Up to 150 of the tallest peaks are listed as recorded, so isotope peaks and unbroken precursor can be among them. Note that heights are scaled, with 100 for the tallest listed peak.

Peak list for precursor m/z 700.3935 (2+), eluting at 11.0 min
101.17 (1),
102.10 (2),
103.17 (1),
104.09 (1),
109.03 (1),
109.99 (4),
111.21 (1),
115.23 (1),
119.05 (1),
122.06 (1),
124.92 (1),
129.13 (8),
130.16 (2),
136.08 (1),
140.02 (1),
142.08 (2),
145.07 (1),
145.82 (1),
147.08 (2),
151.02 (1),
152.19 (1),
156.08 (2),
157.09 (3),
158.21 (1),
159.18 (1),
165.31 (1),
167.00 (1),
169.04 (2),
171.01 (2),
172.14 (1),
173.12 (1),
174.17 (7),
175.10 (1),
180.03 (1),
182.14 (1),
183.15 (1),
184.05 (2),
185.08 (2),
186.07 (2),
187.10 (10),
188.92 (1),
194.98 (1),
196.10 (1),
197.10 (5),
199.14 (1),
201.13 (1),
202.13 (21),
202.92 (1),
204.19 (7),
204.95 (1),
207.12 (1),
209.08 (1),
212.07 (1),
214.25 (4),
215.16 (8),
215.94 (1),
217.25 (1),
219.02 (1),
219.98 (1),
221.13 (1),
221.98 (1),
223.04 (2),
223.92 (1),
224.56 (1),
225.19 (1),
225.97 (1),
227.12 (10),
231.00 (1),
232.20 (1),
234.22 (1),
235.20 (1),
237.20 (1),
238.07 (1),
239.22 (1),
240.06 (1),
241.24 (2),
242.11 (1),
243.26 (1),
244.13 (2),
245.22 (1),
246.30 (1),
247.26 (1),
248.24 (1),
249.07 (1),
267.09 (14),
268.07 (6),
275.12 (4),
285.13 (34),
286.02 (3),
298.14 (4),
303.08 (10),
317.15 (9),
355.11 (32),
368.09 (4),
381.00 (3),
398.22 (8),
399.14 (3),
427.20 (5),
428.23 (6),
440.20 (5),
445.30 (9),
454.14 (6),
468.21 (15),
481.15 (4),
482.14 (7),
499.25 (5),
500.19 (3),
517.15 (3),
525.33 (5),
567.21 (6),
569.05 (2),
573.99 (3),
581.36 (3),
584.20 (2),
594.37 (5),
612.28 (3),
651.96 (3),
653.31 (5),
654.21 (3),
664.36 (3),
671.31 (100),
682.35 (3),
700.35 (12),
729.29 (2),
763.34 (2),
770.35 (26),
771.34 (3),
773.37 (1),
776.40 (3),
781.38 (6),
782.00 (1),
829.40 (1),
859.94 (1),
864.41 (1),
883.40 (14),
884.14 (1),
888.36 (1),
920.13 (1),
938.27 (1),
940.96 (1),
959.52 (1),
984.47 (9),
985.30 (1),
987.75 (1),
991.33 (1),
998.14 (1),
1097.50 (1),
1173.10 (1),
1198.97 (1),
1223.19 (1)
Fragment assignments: 204.19: y2 +GK; 317.15: y3 +I; 445.30: y4 +Q; 671.31: y6 +PE; 770.35: y7 +V; 883.40: y8 +L; 984.47: y9 +T; 202.13: b2 +NS; 303.08: b3 +T; 517.15: b5 +IT; 729.29: b7 +LV; 129.13: y1-H2O; 187.10: y2-NH3; 427.20: y4-H2O; 428.23: y4-NH3; 653.31: y6-H2O; 184.05: b2-H2O; 185.08: b2-NH3; 285.13: b3-H2O; 398.22: b4-H2O; 499.25: b5-H2O; 612.28: b6-H2O; 174.17: a2; 275.12: a3; 771.34: y7 isotope; 985.30: y9 isotope
Leading candidate: NSTITLVPEQIGK
How sure: 99%
Runners-up: none in contention
Mods: none | Calculated monoisotopic mass: 1398.7718 Da | Precursor error: +0.4 ppm | Explained intensity: 54% | Bonds covered: 9 of 12 | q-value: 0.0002 | Precursor neutral mass: 1398.772 Da | Stretches of unproven order: N1-S2, P8-E9, G12-K13

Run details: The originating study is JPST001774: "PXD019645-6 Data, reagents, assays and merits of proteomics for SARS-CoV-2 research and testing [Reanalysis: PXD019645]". Cell line lysates digested to peptides, analysed on an Orbitrap Fusion Lumos; includes stable isotope labelled and PRM assays; these runs are reprocessed search results. The proteins underwent trypsin digestion. The measurements were made on Orbitrap Fusion Lumos. Low-resolution MS/MS; allow 0.5 m/z on fragment masses.